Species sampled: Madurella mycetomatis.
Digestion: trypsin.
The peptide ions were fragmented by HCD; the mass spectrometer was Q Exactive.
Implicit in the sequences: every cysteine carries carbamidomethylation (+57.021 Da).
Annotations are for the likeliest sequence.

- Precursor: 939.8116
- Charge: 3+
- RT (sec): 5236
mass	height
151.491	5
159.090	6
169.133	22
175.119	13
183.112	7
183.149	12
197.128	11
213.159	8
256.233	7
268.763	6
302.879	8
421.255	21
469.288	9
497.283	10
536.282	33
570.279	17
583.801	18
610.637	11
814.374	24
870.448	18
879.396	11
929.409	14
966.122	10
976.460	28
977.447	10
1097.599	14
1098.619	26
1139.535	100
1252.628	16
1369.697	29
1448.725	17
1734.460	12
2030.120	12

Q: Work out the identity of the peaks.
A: y1 175.119, y3 421.255, y4 536.282, y6 814.374, y7 929.409, y9 1139.535, y9 2+ 570.279, y10 1252.628, y12 1448.725, b2 213.159, b4 497.283, b7 870.448, b9 1097.599, b12 1369.697, b10-H2O 2+ 583.801, PV-CO internal 169.133, PV internal 197.128

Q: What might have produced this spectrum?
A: {"IVFHPEFLNSANPVLPLDYDDFVR": 0.99}

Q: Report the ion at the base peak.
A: Ion y9 is the peak at m/z 1139.535: the last 9 residues (PLDYDDFVR), charge 1+.

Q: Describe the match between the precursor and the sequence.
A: Calculated m/z: 939.8131; error: -1.6 ppm.